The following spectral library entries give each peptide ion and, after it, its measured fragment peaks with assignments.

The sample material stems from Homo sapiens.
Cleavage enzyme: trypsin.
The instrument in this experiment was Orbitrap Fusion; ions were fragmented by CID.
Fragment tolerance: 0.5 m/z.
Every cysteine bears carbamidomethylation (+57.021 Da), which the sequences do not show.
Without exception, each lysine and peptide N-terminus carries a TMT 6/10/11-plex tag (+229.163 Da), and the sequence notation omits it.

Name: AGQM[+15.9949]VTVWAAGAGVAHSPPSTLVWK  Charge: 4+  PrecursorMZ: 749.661
331.24 2
376.24 9 y1+
377.24 1 y1+ 13C
559.66 1
561.24 2
562.32 40 y2+
563.33 7 y2+ 13C
595.33 3
630.87 2
640.45 1
659.51 3
660.38 1
661.39 18 y3+
662.41 5 y3+ 13C
678.85 2
694.97 3 b12++
718.23 2
723.44 4 b13++
726.35 1
729.64 6
733.50 1
735.58 13
736.62 2
740.83 7
764.07 2
767.35 3
773.29 67 b14++
779.33 31
791.21 1
799.96 2
800.64 2
804.56 3 y13++
806.29 6
808.54 4 b15++
809.49 1
811.32 1
812.31 100
813.39 3
814.23 2
819.47 1
830.98 1
864.98 1
868.38 3
874.42 29
875.42 3
877.17 6 b16++
878.05 1
890.41 1
904.19 2
911.64 1
920.25 3
921.01 2
932.42 1
1046.36 1
1102.69 2 b21-H2O++
1111.75 2
1154.18 1
1168.35 7 b22++
1169.15 2
1210.65 1
1217.76 2 b23++
1235.89 1
1240.51 2
1341.12 1
Certainty: confident

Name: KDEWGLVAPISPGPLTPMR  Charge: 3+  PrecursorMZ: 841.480
351.62 11 b2++
403.11 3 y3+
416.00 5
478.23 5 y9++
537.72 7 b5++
580.13 6
583.34 6 y11++
594.23 33 b6++
629.83 5
640.40 11
643.78 51 b7++
644.54 6
678.71 3
679.38 100 b8++
680.41 4
714.40 4 y6+
727.90 7 b9++
733.21 4
760.03 4
761.15 4
770.89 5
784.27 12 b10++
784.92 6
801.51 4
813.70 7
814.84 5
818.08 4
823.59 4
825.27 4
827.91 16 b11++
829.78 7
866.88 10
868.44 26 y8+
878.58 4
882.29 4
887.29 3
896.67 6
904.88 5
911.48 4
920.70 3
928.63 8
934.52 4
955.46 10 y9+
971.77 4
978.30 5
997.35 4
1001.72 4
1038.69 4
1068.46 4 y10+
1087.32 7
1111.56 5
1121.91 4
1165.55 68 y11+
1166.59 17 y11+ 13C
1176.19 4
1189.41 6
1236.63 23 y12+
1237.54 7 y12+ 13C
1286.74 9 b7+
1287.83 6 b7+ 13C
1307.87 5
1329.90 7
1335.60 6
1357.71 13 b8+
Certainty: confident

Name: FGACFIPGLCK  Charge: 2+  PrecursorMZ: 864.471
376.23 7 y1+
505.27 6 b3+
773.94 10
784.22 8
800.06 6
803.42 70 y5+
804.27 8 y5+ 13C
810.08 6
812.34 31 b5+
814.20 6
818.96 6
820.03 7
823.40 11
824.54 26
826.37 6
831.73 21
832.48 100
833.35 17
842.80 8
845.93 7
846.95 14
848.26 12
849.62 9
852.26 14
852.97 6
854.67 6
855.67 12 prec-H2O++
891.44 7
897.49 8 a6+
913.74 14
915.29 13
916.54 9 y6+
922.46 10
924.31 7
925.48 62 b6+
926.52 8 b6+ 13C
930.03 6
931.67 7
934.46 7
945.67 9
950.75 6
953.51 11
961.01 8
965.84 6
975.85 6
978.39 6
1014.08 8
1015.18 6
1017.67 7
1025.98 6
1030.46 12
1045.53 6 y7-H2O+
1059.82 6
1063.58 11 y7+
1064.69 7 y7+ 13C
1080.54 8
1108.34 9
1223.66 8 y8+
1351.66 7 y10+
1498.77 7
1570.79 6
1571.77 10
1572.75 8
1573.72 6
Certainty: confident

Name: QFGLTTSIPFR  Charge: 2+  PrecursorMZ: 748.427
230.16 21
329.16 12
330.18 22 a1+
358.19 41 b1+
359.14 18
402.17 34 y3-NH3+ or y7-H2O++
403.12 15
419.18 34 y3+
420.17 18
477.28 13 a2+
505.28 21 b2+
506.25 11
562.26 11 b3+
572.38 16
647.43 13 a4+
675.29 22 b4+
676.33 11 b4+ 13C
706.03 10
720.33 17 y6+
721.36 16
726.89 52
727.87 23
728.97 15
732.69 14
733.71 9
735.43 14
736.63 15
738.34 10
739.12 13
740.14 70
741.62 14
758.65 12
776.48 10 b5+
803.29 10
821.42 18 y7+
822.43 22
834.59 11
872.47 9
935.52 9
946.64 18
947.49 23 b7-NH3+
964.43 18 b7+
965.39 29
991.53 21 y9+
992.53 47
1059.53 22 b8-H2O+
1060.55 72 b8-NH3+
1077.57 19 b8+
1078.58 38
1083.51 12
1138.54 28 y10+
1139.60 100
1167.66 9
1168.59 37
1200.61 10
1267.62 30
1322.71 22
1338.74 11
1339.71 38
1340.72 26
1341.71 58
1342.69 38
1378.54 9
1406.91 9
Certainty: confident

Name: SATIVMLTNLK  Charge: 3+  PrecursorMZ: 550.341
352.71 4 y4++
376.21 44 y1+
377.28 5 y1+ 13C
400.66 5
409.57 5
416.98 6
430.33 3
459.73 6
461.65 4
473.31 27 b7++
489.22 14 b3+ or y2+
490.97 4
502.48 5
504.36 4
510.58 4
514.55 14
515.35 23
518.29 4
520.29 11
523.83 33 b8++
524.96 9
528.52 5
529.46 5
532.26 22
533.07 8
535.06 8
538.62 31
541.23 15
543.56 5
544.44 71 prec-H2O+++
545.26 6
564.61 8
571.86 19 b9-H2O++ or y8-H2O++
575.37 4
580.60 12 b9++ or y8++
581.59 4
586.37 10 y3-NH3+
587.30 9
603.27 6 y3+
604.39 6
608.05 4
624.81 8
628.85 4
637.42 100 b10++
638.29 4
650.71 5
652.92 5
666.87 4 y10++
669.29 6
674.32 4
687.34 10 y4-NH3+
691.71 10
701.22 5
704.29 8 y4+
765.46 4
772.26 4
832.40 11 b6+
855.31 18
1015.87 4
1028.57 7 b8-H2O+
1160.99 6
1234.97 4
1236.98 4
1291.13 9
Certainty: confident